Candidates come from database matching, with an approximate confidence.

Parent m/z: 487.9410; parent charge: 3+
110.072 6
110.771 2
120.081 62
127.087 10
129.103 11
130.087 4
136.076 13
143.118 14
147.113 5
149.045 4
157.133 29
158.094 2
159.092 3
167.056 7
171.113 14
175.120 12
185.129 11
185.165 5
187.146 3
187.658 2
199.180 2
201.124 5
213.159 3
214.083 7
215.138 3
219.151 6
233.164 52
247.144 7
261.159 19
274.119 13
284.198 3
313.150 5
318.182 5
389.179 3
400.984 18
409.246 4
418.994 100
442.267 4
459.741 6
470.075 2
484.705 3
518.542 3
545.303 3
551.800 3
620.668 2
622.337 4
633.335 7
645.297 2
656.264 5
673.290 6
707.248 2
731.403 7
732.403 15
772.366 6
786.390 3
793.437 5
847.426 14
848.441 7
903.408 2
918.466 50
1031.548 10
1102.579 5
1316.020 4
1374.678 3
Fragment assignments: {"110.072": "H immonium", "120.081": "F immonium", "129.103": "y1-H2O", "130.087": "y1-NH3", "136.076": "Y immonium", "143.118": "internal-VA-CO", "147.113": "y1", "157.133": "internal-AI-CO", "171.113": "internal-VA", "185.129": "internal-AI", "219.151": "internal-FV-CO", "233.164": "a2", "247.144": "internal-FV", "261.159": "b2", "284.198": "internal-VAI", "318.182": "internal-FVA", "409.246": "y3", "459.741": "y8²⁺", "551.800": "y10²⁺", "633.335": "y5", "731.403": "p²⁺", "732.403": "y6", "847.426": "y7", "918.466": "y8", "1031.548": "y9", "1102.579": "y10"}
First choice: LFVAIADVSHYVK (high, 99%)
Chemical formula: C70H108N16O18 | Monoisotopic mass: 1460.8028 Da | Precursor mass error: -1.1 ppm | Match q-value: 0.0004 | Residues whose order the peaks leave open: L1-F2, S9-H10, Y11-V12

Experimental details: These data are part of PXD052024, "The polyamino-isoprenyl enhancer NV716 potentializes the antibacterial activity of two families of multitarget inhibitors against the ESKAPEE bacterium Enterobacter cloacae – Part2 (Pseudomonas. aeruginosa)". Biological source: Pseudomonas aeruginosa BWHPSA046. Conditions of this sample: strain: PAO1; material: total cell lysate; extract: streptavidin enrichment of desthiobiotin-clicked proteins. Proteolysis was carried out with trypsin. Note that the instrument was Q Exactive Plus. Charge deconvolution was applied to those fragments whose charge was readable.